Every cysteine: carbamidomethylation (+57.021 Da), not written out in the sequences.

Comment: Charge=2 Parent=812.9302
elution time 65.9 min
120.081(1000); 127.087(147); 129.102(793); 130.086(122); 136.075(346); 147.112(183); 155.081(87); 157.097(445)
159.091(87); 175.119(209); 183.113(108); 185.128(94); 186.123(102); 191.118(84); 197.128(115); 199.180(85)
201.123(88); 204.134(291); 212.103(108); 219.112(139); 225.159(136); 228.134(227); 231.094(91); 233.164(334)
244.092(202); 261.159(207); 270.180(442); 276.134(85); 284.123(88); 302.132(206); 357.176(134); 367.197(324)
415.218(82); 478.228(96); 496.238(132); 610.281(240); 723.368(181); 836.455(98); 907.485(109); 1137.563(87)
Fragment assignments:
- Imm-F, 120.081
- a2, 129.102
- y1-17, 130.086
- Imm-Y, 136.075
- y1, 147.112
- b2, 157.097
- internal-AL, 185.128
- y2-18, 186.123
- internal-FA-28, 191.118
- y2, 204.134
- internal-FA, 219.112
- internal-LN, 228.134
- internal-LF-28, 233.164
- internal-NE, 244.092
- internal-LF, 261.159
- b3, 270.180
- internal-ATE-18, 284.123
- internal-ATE, 302.132
- internal-LNE, 357.176
- y3, 367.197
- internal-TEAL, 415.218
- y4-18, 478.228
- y4, 496.238
- y5, 610.281
- y6, 723.368
- y7, 836.455
- y8, 907.485
Possible identities: {"GVLFATEALLNEYGK": 0.99}
PTMs: none | Molecular formula: C75H117N17O23 | Monoisotopic mass: 1623.8508 Da | Precursor error: -3.1 ppm | Explained intensity: 82% | Backbone bonds with an ion: 10 of 14 | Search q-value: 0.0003 | Precursor neutral mass: 1623.846 Da

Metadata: Proteins were digested with trypsin. Precursors were fragmented using HCD.